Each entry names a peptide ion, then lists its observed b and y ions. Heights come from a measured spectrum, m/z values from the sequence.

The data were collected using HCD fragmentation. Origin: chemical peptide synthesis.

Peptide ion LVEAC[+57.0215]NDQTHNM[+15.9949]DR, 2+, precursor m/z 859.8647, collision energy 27
* 175.1190;228 "y1"
* 213.1598;357 "b2"
* 290.1459;71 "y2"
* 342.2024;214 "b3"
* 413.2395;143 "b4"
* 437.1813;100 "y3"
* 551.2242;342 "y4"
* 573.2701;71 "b5"
* 573.7333;29 "y9++"
* 653.7486;271 "y10++"
* 687.3130;29 "b6"
* 688.2831;271 "y5"
* 689.2672;628 "y11++"
* 753.7885;999 "y12++"
* 789.3308;228 "y6"
* 802.3400;171 "b7"
* 803.3226;342 "y13++"
* 917.3894;285 "y7"
* 930.3986;29 "b8"
* 1031.4463;43 "b9"
* 1032.4164;228 "y8"
* 1146.4592;228 "y9"
* 1168.5051;143 "b10"
* 1282.5481;71 "b11"
* 1306.4899;271 "y10"
* 1377.5270;157 "y11"
* 1506.5696;157 "y12"
* 1544.6105;71 "b13"

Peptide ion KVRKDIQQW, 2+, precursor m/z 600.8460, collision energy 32
* 205.0972;200 "y1"
* 333.1557;170 "y2"
* 370.7425;70 "b6++"
* 384.2718;100 "b3"
* 434.7718;519 "b7++"
* 498.8011;999 "b8++"
* 512.3667;110 "b4"
* 627.3937;539 "b5"
* 740.4777;310 "b6"
* 868.5363;929 "b7"
* 973.5214;90 "y7"
* 996.5949;220 "b8"
* 1072.5898;40 "y8"

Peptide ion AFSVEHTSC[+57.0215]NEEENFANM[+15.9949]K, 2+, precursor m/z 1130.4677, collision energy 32
* 147.1128;256 "y1"
* 219.1128;500 "b2"
* 294.1482;871 "y2"
* 306.1448;730 "b3"
* 405.2133;115 "b4"
* 408.1911;897 "y3"
* 479.2282;717 "y4"
* 534.2559;128 "b5"
* 626.2966;615 "y5"
* 671.3148;999 "b6"
* 696.2803;205 "b12++"
* 740.3396;371 "y6"
* 760.8016;179 "b13++"
* 772.3624;897 "b7"
* 817.8230;128 "b14++"
* 859.3945;179 "b8"
* 863.8434;423 "y14++"
* 869.3822;295 "y7"
* 891.3572;243 "b15++"
* 928.3647;154 "y15++"
* 998.4247;166 "y8"
* 1019.4251;166 "b9"
* 1133.4680;230 "b10"
* 1241.5103;102 "y10"
* 1262.5106;397 "b11"
* 1391.5532;346 "b12"
* 1488.5730;333 "y12"
* 1520.5958;359 "b13"
* 1589.6206;371 "y13"
* 1634.6388;423 "b14"
* 1726.6796;90 "y14"
* 1781.7072;320 "b15"
* 1852.7443;205 "b16"

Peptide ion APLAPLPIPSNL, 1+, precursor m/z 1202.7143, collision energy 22
* 282.1812;20 "b3"
* 353.2183;30 "b4"
* 430.2296;130 "y4"
* 450.2711;20 "b5"
* 563.3552;290 "b6"
* 640.3665;619 "y6"
* 660.4079;20 "b7"
* 753.4505;10 "y7"
* 773.4920;999 "b8"
* 850.5033;519 "y8"
* 870.5447;10 "b9"
* 921.5404;200 "y9"
* 957.5768;40 "b10"
* 1034.6245;50 "y10"
* 1071.6198;100 "b11"
* 1131.6772;30 "y11"

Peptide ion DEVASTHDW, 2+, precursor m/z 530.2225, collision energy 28
* 205.0972;20 "y1"
* 245.0768;999 "b2"
* 320.1241;20 "y2"
* 344.1452;230 "b3"
* 408.1878;50 "y7++"
* 415.1823;40 "b4"
* 457.1830;110 "y3"
* 558.2307;80 "y4"
* 645.2627;350 "y5"
* 716.2998;809 "y6"
* 815.3682;460 "y7"
* 855.3479;10 "b8"

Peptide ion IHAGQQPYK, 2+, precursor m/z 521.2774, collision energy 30
* 147.1128;70 "y1"
* 251.1503;509 "b2"
* 310.1761;20 "y2"
* 318.1666;10 "b6++"
* 322.1874;130 "b3"
* 379.2088;10 "b4"
* 407.2289;270 "y3"
* 464.7354;999 "y8++"
* 507.2674;20 "b5"
* 635.3260;110 "b6"
* 720.3675;240 "y6"
* 791.4046;889 "y7"
* 895.4421;20 "b8"
* 928.4636;50 "y8"